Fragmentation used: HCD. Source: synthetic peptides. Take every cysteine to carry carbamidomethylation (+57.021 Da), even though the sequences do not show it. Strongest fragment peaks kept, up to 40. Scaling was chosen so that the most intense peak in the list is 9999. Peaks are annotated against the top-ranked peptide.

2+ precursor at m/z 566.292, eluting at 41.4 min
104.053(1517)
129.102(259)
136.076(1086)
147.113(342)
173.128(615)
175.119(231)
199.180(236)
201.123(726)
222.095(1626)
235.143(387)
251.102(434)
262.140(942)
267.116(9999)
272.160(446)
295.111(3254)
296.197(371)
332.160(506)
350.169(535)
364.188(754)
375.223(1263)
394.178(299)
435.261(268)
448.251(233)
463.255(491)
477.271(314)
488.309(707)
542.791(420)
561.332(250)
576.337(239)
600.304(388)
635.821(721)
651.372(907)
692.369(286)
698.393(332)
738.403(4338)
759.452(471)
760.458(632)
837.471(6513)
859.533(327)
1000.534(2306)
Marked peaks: 104.053 = imm M, 129.102 = y(1)-H2O, 136.076 = imm Y, 147.113 = y(1), 251.102 = internal SY, 262.140 = y(2), 267.116 = a(2), 295.111 = b(2), 332.160 = internal YVS-H2O, 350.169 = internal YVS, 364.188 = internal SYL, 375.223 = y(3), 394.178 = b(3), 463.255 = internal VSYL, 477.271 = internal SYLL, 488.309 = y(4), 651.372 = y(5), 738.403 = y(6), 837.471 = y(7), 1000.534 = y(8)
Proposed peptide: MYVSYLLDK (confidence 99%)
Mods: none
Molecular formula: C53H82N10O15S
Calculated mass: 1130.5682 Da
Matched intensity: 80%
Bond coverage: 8 of 8
Residues whose order the peaks leave open: none